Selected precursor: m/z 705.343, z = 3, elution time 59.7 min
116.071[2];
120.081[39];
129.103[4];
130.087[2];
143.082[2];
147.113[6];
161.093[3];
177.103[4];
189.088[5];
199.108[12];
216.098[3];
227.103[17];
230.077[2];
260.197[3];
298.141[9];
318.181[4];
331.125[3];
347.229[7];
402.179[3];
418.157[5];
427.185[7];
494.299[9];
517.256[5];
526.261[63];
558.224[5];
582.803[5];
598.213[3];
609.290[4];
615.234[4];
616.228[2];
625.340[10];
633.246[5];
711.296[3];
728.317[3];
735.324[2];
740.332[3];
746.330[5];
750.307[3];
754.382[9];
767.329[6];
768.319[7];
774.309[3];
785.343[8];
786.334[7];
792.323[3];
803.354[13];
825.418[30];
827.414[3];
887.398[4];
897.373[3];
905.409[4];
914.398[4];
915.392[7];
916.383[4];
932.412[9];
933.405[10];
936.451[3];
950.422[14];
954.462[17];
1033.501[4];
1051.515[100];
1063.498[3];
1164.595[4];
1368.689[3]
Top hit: STNDSQLGFLPEAEMFSLK - high, 99%
Theoretical neutral mass: 2113.0038 Da
From protein: High affinity cationic amino acid transporter 1 (SLC7A1, P30825)
Protein positions: 460-478
Species: Homo sapiens
Annotation: 120.081 = Imm-F, 129.103 = y(1)-H2O, 130.087 = y(1)-NH3, 147.113 = y(1), 161.093 = a(2), 189.088 = b(2), 199.108 = internal PE-CO, 216.098 = internal TN, 227.103 = internal PE, 230.077 = internal ND, 260.197 = y(2), 298.141 = internal PEA, 318.181 = internal LGF, 331.125 = internal TND, 347.229 = y(3), 418.157 = b(4), 427.185 = internal PEAE, 494.299 = y(4), 517.256 = y(9)-H2O 2+, 526.261 = y(9) 2+, 558.224 = internal PEAEM, 582.803 = y(10) 2+, 615.234 = b(6)-H2O, 616.228 = b(6)-NH3, 625.340 = y(5), 633.246 = b(6), 728.317 = b(7)-H2O, 746.330 = b(7), 754.382 = y(6), 785.343 = b(8)-H2O, 786.334 = b(8)-NH3, 803.354 = b(8), 825.418 = y(7), 932.412 = b(9)-H2O, 933.405 = b(9)-NH3, 936.451 = y(8)-H2O, 950.422 = b(9), 954.462 = y(8), 1033.501 = y(9)-H2O, 1051.515 = y(9), 1063.498 = b(10), 1164.595 = y(10), 1368.689 = y(12)

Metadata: Sample organism: Homo sapiens. For these spectra the fragmentation method was HCD.